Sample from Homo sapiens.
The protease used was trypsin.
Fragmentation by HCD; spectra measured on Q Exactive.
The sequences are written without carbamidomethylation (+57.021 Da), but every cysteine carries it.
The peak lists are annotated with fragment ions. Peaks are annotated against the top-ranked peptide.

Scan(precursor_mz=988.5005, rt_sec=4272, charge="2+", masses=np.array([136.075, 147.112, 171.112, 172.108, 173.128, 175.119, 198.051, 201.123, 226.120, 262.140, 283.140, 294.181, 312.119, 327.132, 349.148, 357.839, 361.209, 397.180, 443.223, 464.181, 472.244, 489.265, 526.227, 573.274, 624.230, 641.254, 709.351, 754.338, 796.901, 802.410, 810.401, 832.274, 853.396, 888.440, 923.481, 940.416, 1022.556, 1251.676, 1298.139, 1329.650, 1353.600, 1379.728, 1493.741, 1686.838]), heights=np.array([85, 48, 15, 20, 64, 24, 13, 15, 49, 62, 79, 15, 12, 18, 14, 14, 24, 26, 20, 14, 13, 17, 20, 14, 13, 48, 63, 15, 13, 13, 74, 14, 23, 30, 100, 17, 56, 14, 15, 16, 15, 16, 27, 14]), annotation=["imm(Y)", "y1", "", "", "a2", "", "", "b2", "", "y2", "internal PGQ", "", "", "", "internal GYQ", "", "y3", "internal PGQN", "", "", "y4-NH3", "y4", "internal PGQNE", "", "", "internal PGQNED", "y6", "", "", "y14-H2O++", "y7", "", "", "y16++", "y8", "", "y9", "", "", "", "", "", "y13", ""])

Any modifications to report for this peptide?
Modifications to report: none.

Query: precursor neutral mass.
With 1.00728 as the proton mass, (m/z − 1.00728) × 2 = 1974.986 Da.

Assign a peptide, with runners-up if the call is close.
#1 SLPGQNEDLVLTGYQVDK (prob. 99%)

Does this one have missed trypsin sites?
None were missed.

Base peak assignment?
The ion y8 accounts for m/z 923.481: the last 8 residues (LTGYQVDK), charge 1+.

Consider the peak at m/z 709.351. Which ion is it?
The identity of the m/z 709.351 peak is y6: the last 6 residues (GYQVDK), charge 1+.